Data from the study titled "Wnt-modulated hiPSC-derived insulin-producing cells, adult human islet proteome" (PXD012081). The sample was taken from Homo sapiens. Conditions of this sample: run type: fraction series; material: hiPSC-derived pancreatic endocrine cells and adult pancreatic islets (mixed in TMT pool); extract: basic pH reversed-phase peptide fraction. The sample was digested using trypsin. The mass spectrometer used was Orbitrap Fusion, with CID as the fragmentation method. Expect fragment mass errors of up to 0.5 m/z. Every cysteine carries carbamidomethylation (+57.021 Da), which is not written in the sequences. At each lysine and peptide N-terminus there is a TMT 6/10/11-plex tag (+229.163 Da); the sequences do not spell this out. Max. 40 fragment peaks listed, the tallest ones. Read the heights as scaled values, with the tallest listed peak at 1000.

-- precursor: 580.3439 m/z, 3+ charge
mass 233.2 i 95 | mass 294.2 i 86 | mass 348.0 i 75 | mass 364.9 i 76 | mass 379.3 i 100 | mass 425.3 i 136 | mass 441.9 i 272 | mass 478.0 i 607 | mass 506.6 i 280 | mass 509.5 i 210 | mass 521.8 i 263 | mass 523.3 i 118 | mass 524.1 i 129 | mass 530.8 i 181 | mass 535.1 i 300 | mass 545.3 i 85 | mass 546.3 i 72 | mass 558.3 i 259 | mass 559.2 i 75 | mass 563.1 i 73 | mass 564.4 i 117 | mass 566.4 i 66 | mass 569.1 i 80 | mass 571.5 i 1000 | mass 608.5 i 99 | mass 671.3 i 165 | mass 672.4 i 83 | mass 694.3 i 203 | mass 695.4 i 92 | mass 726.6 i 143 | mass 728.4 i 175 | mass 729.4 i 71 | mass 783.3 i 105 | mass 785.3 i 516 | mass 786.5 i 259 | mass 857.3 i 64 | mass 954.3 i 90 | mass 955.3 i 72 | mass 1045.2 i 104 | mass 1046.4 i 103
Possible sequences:
1. LGSALGGPYLGVHLR [0.99]
Modified residues: only the fixed ones; Chemical formula: C77[13C]4H132N21[15N]O20; Calculated monoisotopic mass: 1738.0093 Da; Error: +0.3 ppm; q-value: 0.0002
Identified fragments: 425.3 -> y3, 441.9 -> b8(2+), 478.0 -> y8(2+), 506.6 -> y9(2+), 523.3 -> b9(2+), 524.1 -> y4, 535.1 -> y10(2+), 558.3 -> b4, 559.2 -> b4 13C, 563.1 -> y5-18, 608.5 -> b11(2+), 671.3 -> b5, 672.4 -> b5 13C, 694.3 -> y6, 695.4 -> y6 13C, 726.6 -> b13(2+), 728.4 -> b6, 729.4 -> b6 13C, 783.3 -> b14(2+), 785.3 -> b7, 857.3 -> y7, 954.3 -> y8